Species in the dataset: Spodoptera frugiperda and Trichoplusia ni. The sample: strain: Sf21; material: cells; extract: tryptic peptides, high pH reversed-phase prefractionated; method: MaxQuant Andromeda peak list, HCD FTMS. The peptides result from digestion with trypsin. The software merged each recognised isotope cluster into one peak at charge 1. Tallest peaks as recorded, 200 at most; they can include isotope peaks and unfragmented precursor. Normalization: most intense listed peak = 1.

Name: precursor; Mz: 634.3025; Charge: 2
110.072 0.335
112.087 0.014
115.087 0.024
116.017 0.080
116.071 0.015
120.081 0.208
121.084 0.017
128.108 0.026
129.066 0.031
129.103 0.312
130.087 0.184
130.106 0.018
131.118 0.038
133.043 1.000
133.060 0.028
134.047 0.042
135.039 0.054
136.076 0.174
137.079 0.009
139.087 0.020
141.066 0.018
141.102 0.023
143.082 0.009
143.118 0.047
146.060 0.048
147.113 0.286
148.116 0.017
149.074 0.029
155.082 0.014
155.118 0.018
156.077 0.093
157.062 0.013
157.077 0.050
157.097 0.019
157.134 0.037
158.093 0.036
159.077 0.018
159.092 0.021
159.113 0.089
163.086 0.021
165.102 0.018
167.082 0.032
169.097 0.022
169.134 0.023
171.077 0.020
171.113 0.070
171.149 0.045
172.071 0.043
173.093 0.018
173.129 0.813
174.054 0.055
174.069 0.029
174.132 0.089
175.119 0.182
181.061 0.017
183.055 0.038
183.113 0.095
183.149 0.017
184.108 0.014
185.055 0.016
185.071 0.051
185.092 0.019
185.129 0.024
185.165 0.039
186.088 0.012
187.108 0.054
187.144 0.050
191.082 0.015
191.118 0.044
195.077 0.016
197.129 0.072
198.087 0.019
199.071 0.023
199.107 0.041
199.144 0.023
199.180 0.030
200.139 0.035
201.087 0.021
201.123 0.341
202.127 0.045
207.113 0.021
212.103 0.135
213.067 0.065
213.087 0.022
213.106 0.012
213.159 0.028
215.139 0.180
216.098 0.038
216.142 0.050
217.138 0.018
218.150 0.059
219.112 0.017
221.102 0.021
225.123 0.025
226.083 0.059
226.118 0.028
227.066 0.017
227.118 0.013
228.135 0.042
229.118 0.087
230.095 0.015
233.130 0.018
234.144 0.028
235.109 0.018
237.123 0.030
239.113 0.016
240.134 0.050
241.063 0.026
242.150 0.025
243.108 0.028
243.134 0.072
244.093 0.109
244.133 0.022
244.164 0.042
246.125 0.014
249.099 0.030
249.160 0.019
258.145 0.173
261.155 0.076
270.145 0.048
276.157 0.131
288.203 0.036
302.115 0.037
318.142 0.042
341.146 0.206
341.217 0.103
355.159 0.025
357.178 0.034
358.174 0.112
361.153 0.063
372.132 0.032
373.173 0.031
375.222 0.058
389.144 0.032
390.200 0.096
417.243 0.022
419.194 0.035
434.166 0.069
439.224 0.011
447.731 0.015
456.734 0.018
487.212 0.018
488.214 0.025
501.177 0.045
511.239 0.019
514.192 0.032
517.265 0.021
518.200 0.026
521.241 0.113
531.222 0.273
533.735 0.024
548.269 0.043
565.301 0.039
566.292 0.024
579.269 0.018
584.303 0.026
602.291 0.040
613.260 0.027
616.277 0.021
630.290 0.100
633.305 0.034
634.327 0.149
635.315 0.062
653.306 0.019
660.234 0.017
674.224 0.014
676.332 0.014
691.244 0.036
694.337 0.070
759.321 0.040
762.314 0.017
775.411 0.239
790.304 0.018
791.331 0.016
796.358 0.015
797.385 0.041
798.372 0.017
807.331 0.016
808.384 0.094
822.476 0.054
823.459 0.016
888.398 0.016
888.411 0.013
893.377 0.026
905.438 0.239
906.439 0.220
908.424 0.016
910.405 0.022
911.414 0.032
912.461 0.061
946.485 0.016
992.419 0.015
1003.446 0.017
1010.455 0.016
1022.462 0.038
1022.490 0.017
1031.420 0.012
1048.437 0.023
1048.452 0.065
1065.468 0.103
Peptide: LDQNYLMNEK, 0.99
Mods: none; Elemental formula: C54H86N14O19S; Theoretical neutral mass: 1266.5914 Da; Error: -0.8 ppm; Explained intensity: 18%; Observed mass: 1266.590 Da
Identified fragments: 129.103 y1-H2O, 130.087 y1-NH3, 130.106 y1-H2O M+1, 136.076 imm(Y), 137.079 imm(Y) M+1, 147.113 y1, 148.116 y1 M+1, 201.123 a2, 202.127 a2 M+1, 229.118 b2, 258.145 y2-H2O, 276.157 y2, 357.178 b3, 373.173 y3-NH3, 390.200 y3, 511.239 y8-H2O 2+, 521.241 y4, 616.277 b5-H2O, 797.385 y6, 1022.462 y8-NH3